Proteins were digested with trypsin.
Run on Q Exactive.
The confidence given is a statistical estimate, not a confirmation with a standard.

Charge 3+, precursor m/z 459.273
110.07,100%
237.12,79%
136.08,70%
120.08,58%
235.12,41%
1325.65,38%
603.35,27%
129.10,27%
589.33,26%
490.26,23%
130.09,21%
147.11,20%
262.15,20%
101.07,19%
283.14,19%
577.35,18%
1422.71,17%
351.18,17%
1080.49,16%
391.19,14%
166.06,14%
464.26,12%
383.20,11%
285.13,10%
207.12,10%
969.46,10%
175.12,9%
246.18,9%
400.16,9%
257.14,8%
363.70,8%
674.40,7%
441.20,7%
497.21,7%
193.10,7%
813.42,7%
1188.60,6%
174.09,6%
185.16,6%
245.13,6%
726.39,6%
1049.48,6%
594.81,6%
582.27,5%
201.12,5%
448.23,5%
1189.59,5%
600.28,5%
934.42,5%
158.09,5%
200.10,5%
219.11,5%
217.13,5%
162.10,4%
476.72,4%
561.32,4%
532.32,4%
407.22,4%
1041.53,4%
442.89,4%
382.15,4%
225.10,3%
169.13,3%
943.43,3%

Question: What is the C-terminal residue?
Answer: Arginine [R].

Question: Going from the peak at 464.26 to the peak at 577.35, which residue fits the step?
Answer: That is a gap of 113.09, so it matches leucine or isoleucine (L/I) (residue mass 113.08).

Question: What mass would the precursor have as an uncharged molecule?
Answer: Applying (m/z − 1.00728) × 3 yields 1374.797 Da.

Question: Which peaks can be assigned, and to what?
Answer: 110.07 -> imm H, 158.09 -> y1-NH3, 175.12 -> y1, 237.12 -> y4-NH3++, 245.13 -> y2-NH3, 262.15 -> y2, 351.18 -> b3, 391.19 -> y3, 464.26 -> b4, 490.26 -> y4, 577.35 -> b5, 603.35 -> y5, 674.40 -> b6

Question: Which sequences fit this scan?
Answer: VNHILPVLVESR (99%)

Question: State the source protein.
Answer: tRNA-2-methylthio-N(6)-dimethylallyladenosine synthase (miaB, A0A0B7GV77, Treponema phagedenis), residues 390 to 401.